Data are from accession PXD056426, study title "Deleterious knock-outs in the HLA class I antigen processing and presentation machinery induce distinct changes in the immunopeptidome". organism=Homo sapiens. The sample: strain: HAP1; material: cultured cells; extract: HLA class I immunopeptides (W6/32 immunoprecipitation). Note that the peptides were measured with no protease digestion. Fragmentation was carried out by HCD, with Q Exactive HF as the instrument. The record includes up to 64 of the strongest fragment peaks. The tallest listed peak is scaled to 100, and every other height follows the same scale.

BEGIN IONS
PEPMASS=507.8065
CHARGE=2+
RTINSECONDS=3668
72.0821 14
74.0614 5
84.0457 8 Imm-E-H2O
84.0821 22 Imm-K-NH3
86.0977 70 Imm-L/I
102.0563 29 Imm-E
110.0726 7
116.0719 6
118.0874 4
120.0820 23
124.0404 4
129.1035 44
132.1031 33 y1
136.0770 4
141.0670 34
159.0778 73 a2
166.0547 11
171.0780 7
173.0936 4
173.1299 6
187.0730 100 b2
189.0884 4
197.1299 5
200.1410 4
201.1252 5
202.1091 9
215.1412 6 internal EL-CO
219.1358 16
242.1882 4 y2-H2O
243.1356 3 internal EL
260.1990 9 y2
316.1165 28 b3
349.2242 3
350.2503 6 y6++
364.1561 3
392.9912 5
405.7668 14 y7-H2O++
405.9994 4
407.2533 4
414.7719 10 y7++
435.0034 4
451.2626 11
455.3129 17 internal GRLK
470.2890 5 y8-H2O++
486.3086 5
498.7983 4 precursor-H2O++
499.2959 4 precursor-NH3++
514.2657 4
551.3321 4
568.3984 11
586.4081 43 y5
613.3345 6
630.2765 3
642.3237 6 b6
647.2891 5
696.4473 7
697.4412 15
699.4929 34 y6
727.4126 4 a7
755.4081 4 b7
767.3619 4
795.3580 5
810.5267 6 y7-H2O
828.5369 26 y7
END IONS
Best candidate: GEELGRLKL [near certain]
Modified residues: none
Bond coverage: 6 of 8
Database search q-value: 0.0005
Taxon: Homo sapiens